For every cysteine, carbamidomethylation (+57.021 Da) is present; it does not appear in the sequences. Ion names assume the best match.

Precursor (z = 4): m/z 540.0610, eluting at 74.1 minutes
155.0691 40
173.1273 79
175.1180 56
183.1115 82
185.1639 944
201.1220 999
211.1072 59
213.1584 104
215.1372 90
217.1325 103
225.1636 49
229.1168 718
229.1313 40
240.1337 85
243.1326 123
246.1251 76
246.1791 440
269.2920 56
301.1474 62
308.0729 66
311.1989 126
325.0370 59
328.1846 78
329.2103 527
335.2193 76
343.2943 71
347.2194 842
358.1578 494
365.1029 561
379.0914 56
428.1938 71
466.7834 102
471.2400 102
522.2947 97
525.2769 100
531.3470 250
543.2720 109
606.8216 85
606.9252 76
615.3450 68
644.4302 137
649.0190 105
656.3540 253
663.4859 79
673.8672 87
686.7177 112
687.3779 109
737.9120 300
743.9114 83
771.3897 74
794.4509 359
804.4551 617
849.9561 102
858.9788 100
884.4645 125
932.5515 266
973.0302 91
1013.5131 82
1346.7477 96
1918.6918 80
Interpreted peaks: 246.18: y2 | 531.35: y5 | 644.43: y6 | 804.46: y7 | 932.55: y8 | 466.78: y8^2 | 673.87: y12^2 | 737.91: y13^2 | 794.45: y14^2 | 858.98: y15^2 | 973.03: y17^2 | 649.02: y17^3 | 686.72: y18^3 | 213.16: b2 | 328.18: b3 | 522.29: y9-18^2 | 185.16: a2 | 301.15: int KGD | 358.16: int DLE | 471.24: int LDLE
Potential peptides:
#1 VLDLELKGDIEKCLTAIVK (prob. 99%)
Modified residues: only the fixed ones
Calculated mass: 2156.2126 Da
Intensity explained: 42%
Bond coverage: 12 of 18
Taxon: Homo sapiens
Neutral mass: 2156.215 Da

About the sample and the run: The sample material stems from Homo sapiens. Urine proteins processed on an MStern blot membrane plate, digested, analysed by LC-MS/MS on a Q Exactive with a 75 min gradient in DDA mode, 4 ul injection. Recorded for this sample: material: urine; method: MStern blot, Q Exactive, 75 min gradient, DDA. Proteolysis was carried out with trypsin. The fragmentation method was HCD.